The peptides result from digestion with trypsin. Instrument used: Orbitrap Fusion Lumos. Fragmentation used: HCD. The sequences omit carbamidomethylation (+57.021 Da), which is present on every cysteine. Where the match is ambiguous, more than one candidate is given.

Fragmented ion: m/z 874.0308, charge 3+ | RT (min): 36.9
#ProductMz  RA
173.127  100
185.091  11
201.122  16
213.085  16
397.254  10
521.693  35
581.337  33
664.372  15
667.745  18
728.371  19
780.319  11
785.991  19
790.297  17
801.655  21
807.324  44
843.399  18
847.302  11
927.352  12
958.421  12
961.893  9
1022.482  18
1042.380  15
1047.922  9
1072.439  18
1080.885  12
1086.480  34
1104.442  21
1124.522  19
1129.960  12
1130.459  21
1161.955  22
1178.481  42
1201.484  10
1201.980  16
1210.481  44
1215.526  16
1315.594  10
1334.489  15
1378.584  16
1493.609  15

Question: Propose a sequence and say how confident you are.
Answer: {"TVPDNGNYEHDYEGADDM(+15.99)PSHIK": "99%"}

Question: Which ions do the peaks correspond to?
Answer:
a2+: 173.127
y14-NH3++: 807.324
y21++: 1210.481
y21-CH4SO++: 1178.481
y10+: 1086.480
y5+: 581.337
y20++: 1161.955
y20-CH4SO++ M+1: 1130.459
y19++: 1104.442
y6+: 728.371
y19-CH4SO++: 1072.439
y10-CH4SO+: 1022.482
y7+: 843.399
int(PD): 213.085
y11+: 1215.526
b2+: 201.122
y12+: 1378.584
y21-H2O++ M+1: 1201.980
y13+: 1493.609
y6-CH4SO+: 664.372
y20-CH4SO++: 1129.960
y8+: 958.421
int(PS): 185.091
y3+: 397.254
y21-H2O++: 1201.484
y16++: 961.893

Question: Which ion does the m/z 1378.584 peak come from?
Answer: m/z 1378.584 corresponds to y12+, i.e. the last 12 residues (YEGADDMPSHIK), charge 1+.

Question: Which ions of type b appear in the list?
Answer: b2.

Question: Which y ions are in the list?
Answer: y3, y5, y6, y7, y8, y10, y11, y12, y13, y16, y19, y20 and y21.

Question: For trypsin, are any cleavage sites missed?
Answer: The peptide contains none.